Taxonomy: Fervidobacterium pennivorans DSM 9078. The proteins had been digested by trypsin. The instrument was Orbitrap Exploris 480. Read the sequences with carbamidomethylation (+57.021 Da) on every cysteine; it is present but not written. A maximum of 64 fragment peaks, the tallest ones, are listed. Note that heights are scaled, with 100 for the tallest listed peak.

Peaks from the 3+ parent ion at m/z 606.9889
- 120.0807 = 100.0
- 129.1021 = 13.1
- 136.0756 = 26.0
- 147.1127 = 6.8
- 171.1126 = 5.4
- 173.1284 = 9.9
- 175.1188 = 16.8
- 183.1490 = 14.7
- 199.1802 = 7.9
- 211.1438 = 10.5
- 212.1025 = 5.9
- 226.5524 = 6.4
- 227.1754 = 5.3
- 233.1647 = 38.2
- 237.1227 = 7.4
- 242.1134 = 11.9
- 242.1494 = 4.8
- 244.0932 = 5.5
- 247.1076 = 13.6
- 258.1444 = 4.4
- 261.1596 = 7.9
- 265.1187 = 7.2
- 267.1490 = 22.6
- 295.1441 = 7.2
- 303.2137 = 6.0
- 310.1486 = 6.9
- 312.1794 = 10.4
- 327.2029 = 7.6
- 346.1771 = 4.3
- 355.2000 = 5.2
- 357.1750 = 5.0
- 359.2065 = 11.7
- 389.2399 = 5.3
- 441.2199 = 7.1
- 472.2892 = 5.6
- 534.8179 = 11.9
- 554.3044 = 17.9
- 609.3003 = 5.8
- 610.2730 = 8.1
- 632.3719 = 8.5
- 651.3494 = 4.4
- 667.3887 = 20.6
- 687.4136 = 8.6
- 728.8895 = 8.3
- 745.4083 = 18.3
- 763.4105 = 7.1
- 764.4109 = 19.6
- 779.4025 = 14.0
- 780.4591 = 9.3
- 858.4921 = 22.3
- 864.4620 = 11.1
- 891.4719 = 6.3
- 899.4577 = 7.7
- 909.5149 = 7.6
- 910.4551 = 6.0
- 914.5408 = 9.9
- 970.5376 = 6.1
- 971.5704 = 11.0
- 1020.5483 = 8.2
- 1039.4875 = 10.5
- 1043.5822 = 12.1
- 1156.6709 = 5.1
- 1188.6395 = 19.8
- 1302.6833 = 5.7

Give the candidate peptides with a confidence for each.
TAHVAELGMEIILEHR
Confidence: 0.99
Also possible: nothing close

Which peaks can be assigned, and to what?
175.12 [y1], 312.18 [y2], 441.22 [y3], 554.30 [y4], 667.39 [y5], 909.51 [y7], 310.15 [b3], 609.30 [b6], 779.40 [b8], 1039.49 [b10]
Likely also present: SGPLINEILEK (2+, m/z 606.84): 147.11 [y1], 242.11 [b3], 355.20 [b4], 389.24 [y3], 745.41 [y6], 858.49 [y7], 971.57 [y8]